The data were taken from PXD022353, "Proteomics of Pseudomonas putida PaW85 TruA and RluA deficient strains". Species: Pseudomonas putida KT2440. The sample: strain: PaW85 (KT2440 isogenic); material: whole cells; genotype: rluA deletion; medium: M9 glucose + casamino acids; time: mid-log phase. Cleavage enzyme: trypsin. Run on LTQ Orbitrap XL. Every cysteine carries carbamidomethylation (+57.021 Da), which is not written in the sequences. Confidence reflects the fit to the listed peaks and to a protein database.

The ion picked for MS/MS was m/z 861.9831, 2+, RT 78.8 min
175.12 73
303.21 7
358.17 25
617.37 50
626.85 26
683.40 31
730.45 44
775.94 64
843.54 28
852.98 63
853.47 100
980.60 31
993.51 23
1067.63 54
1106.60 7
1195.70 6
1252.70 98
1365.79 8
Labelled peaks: {"y1 +R": 175.12, "y2 +K": 303.21, "y5 +SQV": 617.37, "y6 +L": 730.45, "y7 +L": 843.54, "y8 +H": 980.60, "y9 +S": 1067.63, "y10 +Q": 1195.70, "y11 +G": 1252.70, "y11++": 626.85, "y12 +L": 1365.79, "y12++": 683.40, "y14++ +GQ": 775.94, "b4": 358.17, "b10": 993.51, "b11 +L": 1106.60, "prec-H2O++": 852.98, "prec-NH3++": 853.47}
Sequences that fit:
1. ATGQLGQSHLLSQVKR | confident
PTMs: none | Chemical formula: C73H127N25O23 | Monoisotopic mass: 1721.9537 Da | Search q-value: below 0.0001 | Precursor neutral mass: 1721.952 Da